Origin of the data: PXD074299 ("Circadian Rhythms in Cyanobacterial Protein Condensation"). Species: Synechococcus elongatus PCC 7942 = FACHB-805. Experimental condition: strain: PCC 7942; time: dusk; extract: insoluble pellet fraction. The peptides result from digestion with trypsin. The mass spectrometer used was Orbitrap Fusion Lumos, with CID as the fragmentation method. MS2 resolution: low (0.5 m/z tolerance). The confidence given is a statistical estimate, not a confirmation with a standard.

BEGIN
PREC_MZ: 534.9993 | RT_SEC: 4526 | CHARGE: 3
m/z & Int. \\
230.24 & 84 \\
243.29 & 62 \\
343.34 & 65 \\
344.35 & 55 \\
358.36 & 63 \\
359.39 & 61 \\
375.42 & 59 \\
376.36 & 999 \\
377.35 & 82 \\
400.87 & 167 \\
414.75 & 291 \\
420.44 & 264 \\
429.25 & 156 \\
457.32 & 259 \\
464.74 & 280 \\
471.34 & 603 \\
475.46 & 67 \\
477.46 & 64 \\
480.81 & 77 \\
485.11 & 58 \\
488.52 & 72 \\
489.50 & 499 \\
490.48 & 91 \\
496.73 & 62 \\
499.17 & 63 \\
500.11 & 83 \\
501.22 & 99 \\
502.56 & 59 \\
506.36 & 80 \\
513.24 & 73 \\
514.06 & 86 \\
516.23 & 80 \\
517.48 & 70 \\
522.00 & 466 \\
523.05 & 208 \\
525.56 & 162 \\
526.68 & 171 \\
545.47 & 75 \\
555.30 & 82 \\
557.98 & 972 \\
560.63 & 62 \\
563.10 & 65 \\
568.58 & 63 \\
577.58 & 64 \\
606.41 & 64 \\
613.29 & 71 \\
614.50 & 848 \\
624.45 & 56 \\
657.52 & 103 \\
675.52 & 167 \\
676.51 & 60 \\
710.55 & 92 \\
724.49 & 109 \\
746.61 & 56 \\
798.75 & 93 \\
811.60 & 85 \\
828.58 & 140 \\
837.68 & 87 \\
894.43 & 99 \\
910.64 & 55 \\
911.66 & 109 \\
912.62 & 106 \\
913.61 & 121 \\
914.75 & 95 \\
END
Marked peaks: 376.36: y1, 489.50: y2, 675.52: y4, 746.61: y5, 343.34: b1, 657.52: b4, 429.25: b6 2+, 557.98: b9 2+, 614.50: b10 2+, 358.36: y1-H2O, 471.34: y2-H2O, 828.58: y6-NH3, 420.44: b6-H2O 2+, 910.64: b7-H2O, 911.66: b7-NH3, 377.35: y1 iso1, 490.48: y2 iso1, 676.51: y4 iso1
Best candidate: (tmt)-LSQVTVADALK(tmt)
Probability correct: 0.99
PTMs: a TMT 6/10/11-plex tag on the N-terminus and a TMT 6/10/11-plex tag on K11
Bonds covered: 6 of 10
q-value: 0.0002
Protein match: 1-deoxy-D-xylulose 5-phosphate reductoisomerase (dxr, Q31N26)
Residues: 198-208
Taxon: Synechococcus elongatus